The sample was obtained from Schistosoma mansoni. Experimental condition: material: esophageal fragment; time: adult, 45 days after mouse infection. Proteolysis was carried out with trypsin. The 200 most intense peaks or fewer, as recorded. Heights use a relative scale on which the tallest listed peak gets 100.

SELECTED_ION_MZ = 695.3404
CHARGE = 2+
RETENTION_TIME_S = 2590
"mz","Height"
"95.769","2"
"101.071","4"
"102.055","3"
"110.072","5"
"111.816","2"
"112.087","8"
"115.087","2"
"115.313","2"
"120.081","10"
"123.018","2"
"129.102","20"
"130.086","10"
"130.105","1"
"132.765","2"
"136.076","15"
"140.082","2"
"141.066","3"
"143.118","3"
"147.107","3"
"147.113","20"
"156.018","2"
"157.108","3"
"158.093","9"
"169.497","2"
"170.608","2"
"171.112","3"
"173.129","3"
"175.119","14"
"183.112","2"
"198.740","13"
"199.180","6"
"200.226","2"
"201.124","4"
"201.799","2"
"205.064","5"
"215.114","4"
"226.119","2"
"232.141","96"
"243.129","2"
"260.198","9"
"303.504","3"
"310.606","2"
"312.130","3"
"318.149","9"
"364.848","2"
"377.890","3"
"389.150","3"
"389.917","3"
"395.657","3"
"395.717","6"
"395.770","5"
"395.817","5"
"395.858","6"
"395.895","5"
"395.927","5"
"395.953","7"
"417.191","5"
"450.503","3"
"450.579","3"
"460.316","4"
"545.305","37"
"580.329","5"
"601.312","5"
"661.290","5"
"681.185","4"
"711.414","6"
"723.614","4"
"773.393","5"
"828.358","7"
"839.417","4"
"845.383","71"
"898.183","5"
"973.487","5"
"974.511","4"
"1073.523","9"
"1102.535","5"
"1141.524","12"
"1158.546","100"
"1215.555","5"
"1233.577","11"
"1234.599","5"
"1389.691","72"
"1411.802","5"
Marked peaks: 175.119 is y1 +R, 232.141 is y2 +G, 545.305 is y5 +VVD, 973.487 is y9, 1102.535 is y10 +E, 1233.577 is y11 +M, 417.191 is b3 +RME, 601.312 is b5 +AI, 845.383 is b7 +ED, 1158.546 is b10 +VVD, 157.108 is y1-H2O, 158.093 is y1-NH3, 215.114 is y2-NH3, 828.358 is b7-NH3, 1141.524 is b10-NH3, 102.055 is imm(E), 112.087 is imm(R-NH3)
Proposed sequence: RMEAIEDVVDGR (confidence 90%)
Mass error: -4.0 ppm; Explained intensity: 51%; Bond coverage: 7 of 11; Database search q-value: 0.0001; Protein match: MICOS complex subunit MIC60 (A0A3Q0KGG3); Taxon: Schistosoma mansoni; Observed mass: 1388.666 Da; Stretches of unproven order: A4-I5, E6-D7, V8-D10